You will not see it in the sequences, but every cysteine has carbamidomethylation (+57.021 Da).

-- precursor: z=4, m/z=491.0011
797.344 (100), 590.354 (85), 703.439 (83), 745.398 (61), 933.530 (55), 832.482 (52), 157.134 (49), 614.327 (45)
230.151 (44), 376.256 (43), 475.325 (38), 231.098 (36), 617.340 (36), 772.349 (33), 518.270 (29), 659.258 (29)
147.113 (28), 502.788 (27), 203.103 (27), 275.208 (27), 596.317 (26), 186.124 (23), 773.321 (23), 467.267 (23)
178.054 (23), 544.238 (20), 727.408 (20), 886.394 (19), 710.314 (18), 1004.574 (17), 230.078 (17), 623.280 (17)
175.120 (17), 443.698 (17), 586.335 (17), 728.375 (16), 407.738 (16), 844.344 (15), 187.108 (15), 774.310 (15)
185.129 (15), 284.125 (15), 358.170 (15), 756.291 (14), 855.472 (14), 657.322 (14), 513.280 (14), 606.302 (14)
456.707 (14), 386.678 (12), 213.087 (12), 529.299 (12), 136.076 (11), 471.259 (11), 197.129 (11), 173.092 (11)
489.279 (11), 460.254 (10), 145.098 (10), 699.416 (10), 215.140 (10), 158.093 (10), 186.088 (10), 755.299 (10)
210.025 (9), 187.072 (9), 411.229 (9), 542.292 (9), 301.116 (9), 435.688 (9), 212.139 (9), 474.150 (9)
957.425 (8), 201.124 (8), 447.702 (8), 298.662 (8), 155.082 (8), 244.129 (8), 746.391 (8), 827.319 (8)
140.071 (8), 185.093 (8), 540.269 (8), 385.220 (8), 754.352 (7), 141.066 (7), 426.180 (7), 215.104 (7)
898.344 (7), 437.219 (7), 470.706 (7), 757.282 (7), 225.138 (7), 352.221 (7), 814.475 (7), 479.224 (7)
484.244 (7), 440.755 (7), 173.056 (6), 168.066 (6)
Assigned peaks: 147.113 is y1, 244.129 is int. AAT, 275.208 is y2, 301.116 is int. DNA, 352.221 is y6^2, 376.256 is y3, 386.678 is b8^2, 407.738 is y7-18^2, 443.698 is b9^2, 467.267 is y8^2, 470.706 is b10-17^2, 471.259 is b5, 475.325 is y4, 479.224 is b10^2, 502.788 is y9^2, 529.299 is y10-18^2, 542.292 is b6, 590.354 is y5, 657.322 is b7, 703.439 is y6, 772.349 is b8, 814.475 is y7-18, 832.482 is y7, 886.394 is b9, 933.530 is y8, 957.425 is b10, 1004.574 is y9
Call: IGKGDADDNAATEIDVTKK (confidence 99%)
Mods: none
Theoretical neutral mass: 1959.9749 Da
Share of listed intensity explained: 36%
Backbone bonds with an ion: 14 of 18
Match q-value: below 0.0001
Protein: Large ribosomal subunit protein uL3 (FUG_LOCUS356279, A0A2H3FGC8)
Protein positions: 286-304
Protein's organism: Gibberella zeae
Observed mass: 1959.975 Da
Order taken from the database: I1-D5

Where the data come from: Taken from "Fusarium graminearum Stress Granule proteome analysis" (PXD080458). Organism(s): Fusarium graminearum. The sample: extract: stress granule-enriched fraction. Proteins were subjected to digestion with trypsin. Note that the instrument was Q Exactive.